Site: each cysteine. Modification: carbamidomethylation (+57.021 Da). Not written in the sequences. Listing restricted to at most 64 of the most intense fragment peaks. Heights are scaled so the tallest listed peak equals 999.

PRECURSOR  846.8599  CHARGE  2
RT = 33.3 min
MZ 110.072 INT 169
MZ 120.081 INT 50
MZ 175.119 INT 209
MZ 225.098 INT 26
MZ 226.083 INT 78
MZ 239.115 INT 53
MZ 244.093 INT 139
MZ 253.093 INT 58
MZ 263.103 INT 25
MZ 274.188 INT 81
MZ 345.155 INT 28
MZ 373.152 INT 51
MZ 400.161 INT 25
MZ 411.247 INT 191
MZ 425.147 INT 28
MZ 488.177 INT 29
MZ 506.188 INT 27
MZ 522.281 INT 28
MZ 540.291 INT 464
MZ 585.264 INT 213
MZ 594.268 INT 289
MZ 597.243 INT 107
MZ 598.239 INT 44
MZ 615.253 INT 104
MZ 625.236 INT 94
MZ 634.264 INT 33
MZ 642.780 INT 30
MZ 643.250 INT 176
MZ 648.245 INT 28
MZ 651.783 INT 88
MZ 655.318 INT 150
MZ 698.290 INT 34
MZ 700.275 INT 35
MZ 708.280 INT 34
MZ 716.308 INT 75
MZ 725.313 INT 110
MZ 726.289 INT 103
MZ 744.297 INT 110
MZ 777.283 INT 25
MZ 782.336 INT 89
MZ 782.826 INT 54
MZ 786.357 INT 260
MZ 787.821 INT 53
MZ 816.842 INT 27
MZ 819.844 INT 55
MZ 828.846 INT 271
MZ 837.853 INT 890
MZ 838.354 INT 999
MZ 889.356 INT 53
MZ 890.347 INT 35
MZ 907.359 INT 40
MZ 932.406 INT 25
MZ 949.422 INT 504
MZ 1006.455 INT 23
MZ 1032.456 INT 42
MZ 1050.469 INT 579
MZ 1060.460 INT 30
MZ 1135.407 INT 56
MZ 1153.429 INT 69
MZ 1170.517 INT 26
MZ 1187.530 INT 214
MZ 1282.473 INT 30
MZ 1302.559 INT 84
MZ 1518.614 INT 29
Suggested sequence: ENFDHTYMDEHVR
ID confidence: confident, 99%
Formula: C72H101N21O25S; Explained intensity: 87%; Protein match: Probable tubulin polyglutamylase TTLL9 (TTLL9, Q3SXZ7); Taxon: Homo sapiens; Residues whose order the peaks leave open: none
Peak identities:
175.12	y1+
274.19	y2+
411.25	y3+
540.29	y4+
655.32	y5+
786.36	y6+
949.42	y7+
1050.47	y8+
1187.53	y9+
594.27	y9++
1302.56	y10+
651.78	y10++
725.31	y11++
782.34	y12++
244.09	b2+
506.19	b4+
643.25	b5+
744.30	b6+
907.36	b7+
1153.43	b9+
1282.47	b10+
522.28	y4-H2O+
1032.46	y8-H2O+
585.26	y9-H2O++
642.78	y10-H2O++
716.31	y11-H2O++
226.08	b2-H2O+
373.15	b3-H2O+
488.18	b4-H2O+
625.24	b5-H2O+
726.29	b6-H2O+
889.36	b7-H2O+
615.25	a5+
837.85	prec-H2O++
838.35	prec-NH3++
225.10	internal DH-CO
239.12	internal HT
253.09	internal DH
263.10	internal FD
400.16	internal FDH
110.07	immonium H
120.08	immonium F

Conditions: Sample species: Homo sapiens. The proteins were cleaved with trypsin. These are HCD spectra.